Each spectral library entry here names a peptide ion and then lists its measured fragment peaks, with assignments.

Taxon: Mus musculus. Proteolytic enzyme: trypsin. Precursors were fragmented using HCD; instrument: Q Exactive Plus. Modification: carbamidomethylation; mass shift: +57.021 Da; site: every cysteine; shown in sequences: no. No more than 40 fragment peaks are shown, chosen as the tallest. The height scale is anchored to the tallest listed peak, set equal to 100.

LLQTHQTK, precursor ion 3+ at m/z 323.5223
70.0658 [16]
72.0815 [18]
74.0607 [4] (y1 2+)
84.0450 [25] (Q-NH3 immonium)
84.0814 [29] (K-NH3 immonium)
86.0970 [100] (L/I immonium)
87.0559 [3]
88.0397 [3]
101.0714 [3] (Q immonium)
102.0554 [5]
110.0716 [25] (H immonium)
120.0810 [4]
129.1024 [31] (y1-H2O)
130.0865 [8] (y1-NH3)
131.1179 [6]
136.0757 [5]
147.1129 [11] (y1)
175.1190 [9]
199.1804 [8] (a2)
226.1186 [6]
242.1499 [4] (int(LQ))
248.1607 [3] (y2)
261.1559 [6]
262.1517 [4]
266.1286 [4]
341.6860 [7]
354.1773 [3]
358.2083 [3] (y3-H2O)
359.1931 [4] (y3-NH3)
362.6898 [8] (y6-H2O 2+)
363.1837 [11] (y6-NH3 2+)
367.1722 [4] (int(QTH))
376.2176 [3] (y3)
428.2397 [3] (y7 2+)
436.7298 [4]
513.2786 [4] (y4)
519.2326 [4]
545.3060 [4]
576.2524 [9]
614.3246 [10] (y5)
Confidence: 99%

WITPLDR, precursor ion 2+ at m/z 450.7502
70.0657 [35] (P immonium)
72.0813 [25]
84.0448 [7]
84.0813 [8]
86.0968 [100] (L/I immonium)
97.7298 [9]
110.0716 [8]
120.0807 [16]
129.1021 [10]
130.0653 [7]
132.0806 [9]
136.0754 [8]
159.0914 [26] (W immonium)
169.1329 [6]
170.0600 [22]
173.1289 [7]
175.1186 [36] (y1)
187.0863 [7]
199.1799 [7]
200.1432 [8]
201.1229 [23] (int(LD-CO))
229.1173 [9] (int(LD))
255.1487 [22]
272.1752 [51] (a2)
300.1707 [7] (b2)
355.0692 [11]
401.7281 [6]
433.2317 [6]
459.2452 [7]
500.2815 [33] (y4)
529.3468 [6]
545.3486 [8]
557.3029 [15]
569.3395 [7]
572.3279 [11]
601.3284 [45] (y5)
616.3763 [27]
658.4255 [9]
671.3958 [9]
714.4145 [15] (y6)
Confidence: 99%

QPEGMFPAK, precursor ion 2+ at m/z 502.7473
70.0657 [59] (P immonium)
72.0813 [23]
84.0448 [16] (E-H2O immonium)
84.0812 [27] (K-NH3 immonium)
86.0968 [100]
101.0711 [13] (a1)
102.0551 [17] (E immonium)
110.0714 [12]
120.0808 [22] (F immonium)
129.1021 [38] (y1-H2O)
130.0861 [21] (y1-NH3)
136.0755 [9]
147.1125 [40] (y1)
157.1331 [15]
159.0920 [7]
175.1187 [13]
181.0968 [19]
185.1282 [6]
187.0712 [10] (int(EG))
187.1438 [11]
199.1799 [11]
208.1075 [9] (b2-H2O)
209.0915 [21] (b2-NH3)
218.1501 [9] (y2)
227.1747 [9]
258.1440 [15]
276.1542 [15]
299.0609 [12]
315.2020 [45] (y3)
338.1332 [7] (b3-NH3)
395.1553 [21] (b4-NH3)
462.2708 [20] (y4)
493.7409 [29] (parent-H2O 2+)
525.2099 [7] (b5-H2O)
644.2802 [8]
650.3320 [10] (y6)
672.2762 [22] (b6-H2O)
719.3710 [11]
779.3729 [9] (y7)
840.3704 [7] (b8-H2O)
Confidence: 99%

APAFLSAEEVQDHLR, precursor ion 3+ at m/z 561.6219
120.0808 [52] (F immonium)
131.0814 [13] (int(SA-CO))
141.1021 [83] (a2)
159.0763 [15] (int(SA))
169.0970 [100] (b2)
175.1188 [28] (y1)
191.1175 [26] (int(AF-CO))
201.1231 [10] (int(LS))
219.1125 [30] (int(AF))
233.1644 [28] (int(FL-CO))
240.1339 [29] (b3)
259.0923 [10] (int(EE))
261.1594 [14] (int(FL))
288.2027 [18] (y2)
316.1650 [35] (int(PAF))
326.1647 [10] (y5-NH3 2+)
359.2075 [13] (a4)
384.2119 [10] (y6 2+)
387.2026 [10] (b4)
417.1605 [11] (int(SAEE))
425.2614 [64] (y3)
429.2519 [10] (int(PAFL))
504.2491 [11] (y8-H2O 2+)
537.9409 [12] (y14 3+)
540.2882 [47] (y4)
548.7723 [17] (y9 2+)
583.2830 [11] (y10-H2O 2+)
592.2882 [43] (y10 2+)
648.8298 [22] (y11 2+)
651.3228 [16] (y5-NH3)
668.3464 [88] (y5)
722.3641 [14] (y12 2+)
757.8820 [10] (y13 2+)
767.4152 [53] (y6)
896.4597 [46] (y7)
1007.4871 [10] (y8-H2O)
1025.4980 [41] (y8)
1096.5365 [31] (y9)
1183.5695 [65] (y10)
1296.6494 [12] (y11)
Confidence: 99%